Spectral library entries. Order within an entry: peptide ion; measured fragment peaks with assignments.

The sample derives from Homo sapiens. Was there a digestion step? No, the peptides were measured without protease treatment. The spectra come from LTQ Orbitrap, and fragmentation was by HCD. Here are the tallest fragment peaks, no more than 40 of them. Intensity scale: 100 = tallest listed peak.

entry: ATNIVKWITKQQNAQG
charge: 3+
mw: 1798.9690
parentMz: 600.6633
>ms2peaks
(110.071 : 15);(116.070 : 13);(120.080 : 53);
(129.102 : 100);(136.075 : 69);(145.097 : 31) = a2;
(147.075 : 13);(171.112 : 13);(173.091 : 27) = b2;
(173.128 : 11);(186.087 : 27) = y2-H2O;(187.071 : 33) = y2-NH3;
(187.107 : 12);(200.138 : 19);(204.097 : 15) = y2;
(228.133 : 16);(258.107 : 12) = y3-NH3;(263.104 : 20);
(269.123 : 14) = b3-H2O;(287.133 : 21) = b3;(372.223 : 18) = a4;
(400.217 : 26) = b4;(499.288 : 14) = b5;(501.314 : 14);
(597.812 : 19);(621.632 : 14);(645.322 : 14);
(645.657 : 22);(671.345 : 11);(692.886 : 12);
(701.895 : 15);(713.403 : 13);(758.435 : 14);
(763.424 : 17) = b13(2+);(799.443 : 12);(805.936 : 12) = y14-NH3(2+);
(813.463 : 17) = b7;(814.453 : 12) = y14(2+);(874.432 : 12) = y8;
(926.542 : 12) = b8
How sure: 99%